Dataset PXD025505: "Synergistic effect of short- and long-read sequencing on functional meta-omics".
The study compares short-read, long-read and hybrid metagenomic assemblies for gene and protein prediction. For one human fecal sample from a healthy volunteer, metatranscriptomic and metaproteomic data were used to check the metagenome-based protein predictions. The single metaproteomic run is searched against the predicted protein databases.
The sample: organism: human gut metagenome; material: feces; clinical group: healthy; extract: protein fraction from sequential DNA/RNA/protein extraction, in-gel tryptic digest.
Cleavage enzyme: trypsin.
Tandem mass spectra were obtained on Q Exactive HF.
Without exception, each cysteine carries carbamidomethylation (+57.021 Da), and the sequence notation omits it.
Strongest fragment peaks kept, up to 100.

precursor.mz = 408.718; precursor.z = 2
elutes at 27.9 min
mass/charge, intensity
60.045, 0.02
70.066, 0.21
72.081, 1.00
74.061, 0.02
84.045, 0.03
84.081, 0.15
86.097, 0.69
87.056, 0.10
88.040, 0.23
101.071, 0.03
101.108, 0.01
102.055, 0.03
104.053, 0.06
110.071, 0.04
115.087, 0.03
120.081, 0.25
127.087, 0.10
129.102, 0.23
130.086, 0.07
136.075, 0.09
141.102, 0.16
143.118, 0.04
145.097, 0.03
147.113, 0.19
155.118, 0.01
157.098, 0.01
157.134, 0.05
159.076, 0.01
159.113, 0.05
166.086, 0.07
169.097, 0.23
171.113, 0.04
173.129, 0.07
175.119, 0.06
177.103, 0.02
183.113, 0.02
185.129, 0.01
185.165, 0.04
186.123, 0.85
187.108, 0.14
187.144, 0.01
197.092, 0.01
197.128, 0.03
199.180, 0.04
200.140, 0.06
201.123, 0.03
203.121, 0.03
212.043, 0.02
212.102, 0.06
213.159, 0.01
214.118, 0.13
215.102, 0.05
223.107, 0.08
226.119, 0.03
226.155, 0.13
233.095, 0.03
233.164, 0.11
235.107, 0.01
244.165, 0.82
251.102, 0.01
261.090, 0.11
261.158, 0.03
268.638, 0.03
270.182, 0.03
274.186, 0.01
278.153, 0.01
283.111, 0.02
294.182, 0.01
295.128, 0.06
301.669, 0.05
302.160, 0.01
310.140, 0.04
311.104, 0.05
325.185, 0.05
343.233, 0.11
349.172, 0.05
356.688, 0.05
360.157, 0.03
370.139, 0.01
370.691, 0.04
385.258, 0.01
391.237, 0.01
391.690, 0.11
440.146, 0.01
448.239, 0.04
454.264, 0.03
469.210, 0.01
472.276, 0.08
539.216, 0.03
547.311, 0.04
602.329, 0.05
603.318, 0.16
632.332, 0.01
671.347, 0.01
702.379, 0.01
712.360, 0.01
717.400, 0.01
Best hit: NVMEVPK
Posterior probability: 99%
Alternative assignments: n/a
Explained intensity: 54% | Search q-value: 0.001 | Observed mass: 815.421 Da | Residues the ladder does not order: none
Peak annotations:
* 70.07 = imm(P)
* 72.08 = imm(V)
* 84.05 = imm(E-H2O)
* 84.08 = imm(K-NH3)
* 87.06 = a1
* 101.11 = imm(K)
* 102.06 = imm(E)
* 104.05 = imm(M)
* 129.10 = y1-H2O
* 130.09 = y1-NH3
* 147.11 = y1
* 186.12 = a2
* 197.09 = b2-NH3
* 197.13 = internal VP
* 214.12 = b2
* 226.16 = y2-H2O
* 233.10 = internal ME-CO
* 244.17 = y2
* 261.09 = internal ME
* 302.16 = y5++
* 343.23 = y3
* 360.16 = internal VME
* 454.26 = y4-H2O
* 472.28 = y4
* 603.32 = y5
* 702.38 = y6